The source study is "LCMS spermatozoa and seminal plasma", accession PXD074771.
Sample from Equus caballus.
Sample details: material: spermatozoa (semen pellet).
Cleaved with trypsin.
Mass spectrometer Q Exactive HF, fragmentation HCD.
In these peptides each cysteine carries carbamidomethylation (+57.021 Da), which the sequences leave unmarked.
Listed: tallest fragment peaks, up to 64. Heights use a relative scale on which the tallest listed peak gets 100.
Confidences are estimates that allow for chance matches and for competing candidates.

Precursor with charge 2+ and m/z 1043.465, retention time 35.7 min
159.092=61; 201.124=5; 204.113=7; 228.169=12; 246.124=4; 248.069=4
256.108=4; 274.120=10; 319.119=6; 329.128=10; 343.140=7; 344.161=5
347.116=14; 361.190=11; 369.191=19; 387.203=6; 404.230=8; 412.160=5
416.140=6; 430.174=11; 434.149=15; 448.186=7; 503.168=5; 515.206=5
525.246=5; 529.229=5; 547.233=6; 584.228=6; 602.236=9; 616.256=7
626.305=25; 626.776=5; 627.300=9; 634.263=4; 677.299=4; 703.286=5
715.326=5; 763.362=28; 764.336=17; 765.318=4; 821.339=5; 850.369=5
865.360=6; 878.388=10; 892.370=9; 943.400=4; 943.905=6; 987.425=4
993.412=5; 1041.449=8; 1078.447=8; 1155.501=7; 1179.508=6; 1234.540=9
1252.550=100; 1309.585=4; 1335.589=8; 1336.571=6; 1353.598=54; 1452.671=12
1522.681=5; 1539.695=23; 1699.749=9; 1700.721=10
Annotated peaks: -
Assignment: unknown